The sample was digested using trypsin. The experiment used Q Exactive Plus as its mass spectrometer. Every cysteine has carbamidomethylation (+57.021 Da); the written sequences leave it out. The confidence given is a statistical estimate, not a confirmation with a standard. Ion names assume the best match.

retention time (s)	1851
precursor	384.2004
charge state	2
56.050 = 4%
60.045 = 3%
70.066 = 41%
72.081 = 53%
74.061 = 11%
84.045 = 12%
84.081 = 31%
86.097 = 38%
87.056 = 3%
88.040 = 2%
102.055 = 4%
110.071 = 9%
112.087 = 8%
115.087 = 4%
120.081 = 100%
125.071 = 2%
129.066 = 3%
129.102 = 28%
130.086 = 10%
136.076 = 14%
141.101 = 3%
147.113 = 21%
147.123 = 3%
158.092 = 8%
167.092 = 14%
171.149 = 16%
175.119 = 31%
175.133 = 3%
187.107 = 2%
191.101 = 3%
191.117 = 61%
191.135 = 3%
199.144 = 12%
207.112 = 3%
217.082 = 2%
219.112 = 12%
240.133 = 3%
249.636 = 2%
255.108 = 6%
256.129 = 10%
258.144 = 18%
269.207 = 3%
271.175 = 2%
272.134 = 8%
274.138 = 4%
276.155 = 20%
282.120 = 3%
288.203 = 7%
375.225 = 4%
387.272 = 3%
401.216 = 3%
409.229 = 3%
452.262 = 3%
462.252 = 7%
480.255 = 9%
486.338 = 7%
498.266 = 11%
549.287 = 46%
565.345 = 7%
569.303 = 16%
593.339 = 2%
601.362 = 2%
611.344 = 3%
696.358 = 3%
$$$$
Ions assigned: immonium F (120.081), a2 (191.117), immonium V (72.081), y5 (549.287), immonium K-NH3 (84.081), y1-H2O (129.102), y1 (147.113), y2 (276.155), y2-H2O (258.144), immonium E-H2O (84.045), b2 (219.112), int(SSV-H2O) (256.129), y1-NH3 (130.086), y4 (462.252), y3 (375.225), int(SSV) (274.138), immonium E (102.055), y6 (696.358), immonium S (60.045), int(SV) (187.107)
Sequences that fit:
1. AFSSVEK 99%
Intensity explained: 57% | Bonds covered: 6 of 6 | Observed mass: 766.386 Da | Specificity: one end was not made by the enzyme | Order taken from the database: none